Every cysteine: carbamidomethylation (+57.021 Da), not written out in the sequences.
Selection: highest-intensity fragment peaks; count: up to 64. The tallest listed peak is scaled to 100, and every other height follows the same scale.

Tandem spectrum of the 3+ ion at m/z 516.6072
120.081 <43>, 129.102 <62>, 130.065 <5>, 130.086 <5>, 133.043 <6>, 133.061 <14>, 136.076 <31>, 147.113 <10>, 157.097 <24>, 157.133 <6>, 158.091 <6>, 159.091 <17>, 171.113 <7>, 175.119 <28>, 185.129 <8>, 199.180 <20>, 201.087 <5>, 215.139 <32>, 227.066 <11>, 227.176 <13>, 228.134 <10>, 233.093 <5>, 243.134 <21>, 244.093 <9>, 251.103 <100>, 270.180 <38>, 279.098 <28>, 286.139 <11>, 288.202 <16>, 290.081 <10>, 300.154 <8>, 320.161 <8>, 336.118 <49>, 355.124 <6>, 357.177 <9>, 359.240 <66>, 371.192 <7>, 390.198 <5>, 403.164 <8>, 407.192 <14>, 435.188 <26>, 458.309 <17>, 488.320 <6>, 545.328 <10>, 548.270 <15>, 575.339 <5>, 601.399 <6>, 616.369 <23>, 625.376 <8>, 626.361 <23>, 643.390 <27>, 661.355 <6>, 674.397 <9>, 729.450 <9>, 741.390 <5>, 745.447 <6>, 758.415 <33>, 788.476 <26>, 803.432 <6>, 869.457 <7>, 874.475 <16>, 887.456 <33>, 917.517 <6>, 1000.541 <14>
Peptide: DYGVLLEDQGVALR
Est. probability: 99%
Molecular formula: C68H110N18O23; Theoretical neutral mass: 1546.7991 Da; Precursor error: +0.4 ppm; Bond coverage: 11 of 13; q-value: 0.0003; Protein: thioredoxin-dependent peroxiredoxin (NEMVEDRAFT_v1g198315, A7RK73); Residues: 113-126; Measured neutral mass: 1546.800 Da
Annotation:
* 129.10 = int GV-CO
* 136.08 = imm. Y
* 157.10 = int GV
* 157.13 = int AL-CO
* 158.09 = y1-NH3
* 171.11 = int VA
* 175.12 = y1
* 185.13 = int AL
* 199.18 = int LL-CO
* 215.14 = int LE-CO
* 227.18 = int LL
* 228.13 = int GVA
* 243.13 = int LE
* 244.09 = int DQ
* 251.10 = a2
* 270.18 = int GVL
* 279.10 = b2
* 288.20 = y2
* 320.16 = int YGV
* 336.12 = b3
* 359.24 = y3
* 407.19 = a4
* 435.19 = b4
* 458.31 = y4
* 548.27 = b5
* 626.36 = y6-NH3
* 643.39 = y6
* 661.36 = b6
* 741.39 = y7-NH3
* 758.42 = y7
* 887.46 = y8
* 1000.54 = y9

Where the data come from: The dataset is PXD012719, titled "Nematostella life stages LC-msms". Origin (species): Nematostella vectensis. Proteins were subjected to digestion with trypsin. Note that the instrument was Q Exactive. Fragments with a clear isotope pattern were recalculated as singly charged ions.